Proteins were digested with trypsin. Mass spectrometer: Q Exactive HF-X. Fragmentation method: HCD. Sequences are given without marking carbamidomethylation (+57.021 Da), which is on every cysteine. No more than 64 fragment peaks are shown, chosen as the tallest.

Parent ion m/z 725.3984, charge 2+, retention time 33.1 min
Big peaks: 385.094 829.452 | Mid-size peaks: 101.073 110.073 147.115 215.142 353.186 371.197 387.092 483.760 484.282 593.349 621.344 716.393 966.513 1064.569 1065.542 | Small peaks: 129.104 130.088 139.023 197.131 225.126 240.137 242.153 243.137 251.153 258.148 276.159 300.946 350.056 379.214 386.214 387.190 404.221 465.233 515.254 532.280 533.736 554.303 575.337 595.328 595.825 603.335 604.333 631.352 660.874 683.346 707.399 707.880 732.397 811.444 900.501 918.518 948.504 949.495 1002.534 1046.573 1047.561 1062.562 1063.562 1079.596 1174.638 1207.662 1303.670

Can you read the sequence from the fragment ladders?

The precursor is at m/z 725.3984, its charge is 2+, and its neutral mass is 1448.782 Da.

We read the y series from the C-terminus, starting from water plus a proton (19.018):
y1 147.115: +128.097 = K
y2 276.159: +129.044 = E
y3 404.221: +128.062 = Q
y4 532.280: +128.059 = Q
y5 631.352: +99.072 = V
y6 732.397: +101.045 = T
y7 829.452: +97.055 = P
y8 966.513: +137.061 = H
y9 1079.596: +113.083 = L/I
y10 1207.662: +128.066 = Q
From the final y ion to the whole peptide (MH+): 242.13 = a gap, perhaps E + L/I, or K + N

b series, N-terminal residue first, counted from a proton (1.007):
b2 243.137: +242.130 = a gap, perhaps E + L/I, or K + N
b3 371.197: +128.060 = Q
b4 484.282: +113.085 = L/I
b5 621.344: +137.062 = H
b? 918.518: +297.174 = a gap (residues unknown)
b? 1046.573: +128.055 = Q
b? 1174.638: +128.065 = Q
b? 1303.670: +129.032 = E
Remainder from the last b ion to MH+ minus water: 128.11 = K

Together the steps give (242.130 Da)QLHPTVQQEK, with each open stretch written as its mass. Leu and Ile weigh the same, so both are written L.

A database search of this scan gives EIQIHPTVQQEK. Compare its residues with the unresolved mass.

The gap of 242.130 is EI, calculated 242.127.
The peptide's calculated mass is 1448.762 Da.

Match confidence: high, 99%
Matched peaks: 147.12: y(1), 276.16: y(2), 404.22: y(3), 532.28: y(4), 631.35: y(5), 732.40: y(6), 829.45: y(7), 966.51: y(8), 483.76: y(8)++, 1079.60: y(9), 1207.66: y(10), 604.33: y(10)++, 660.87: y(11)++, 243.14: b(2), 371.20: b(3), 484.28: b(4), 621.34: b(5), 918.52: b(8), 1046.57: b(9), 1174.64: b(10), 1303.67: b(11), 129.10: y(1)-H2O, 130.09: y(1)-NH3, 258.15: y(2)-H2O, 387.19: y(3)-NH3, 515.25: y(4)-NH3, 811.44: y(7)-H2O, 948.50: y(8)-H2O, 949.50: y(8)-NH3, 1062.56: y(9)-NH3, 595.33: y(10)-H2O++, 595.83: y(10)-NH3++, 225.13: b(2)-H2O, 353.19: b(3)-H2O, 603.34: b(5)-H2O, 900.50: b(8)-H2O, 215.14: a(2), 593.35: a(5), 716.39: parent-H2O++, 242.15: IQ internal, 251.15: IH internal, 379.21: QIH internal, 554.30: PTVQQ internal, 683.35: PTVQQE internal, 101.07: Q immonium, 110.07: H immonium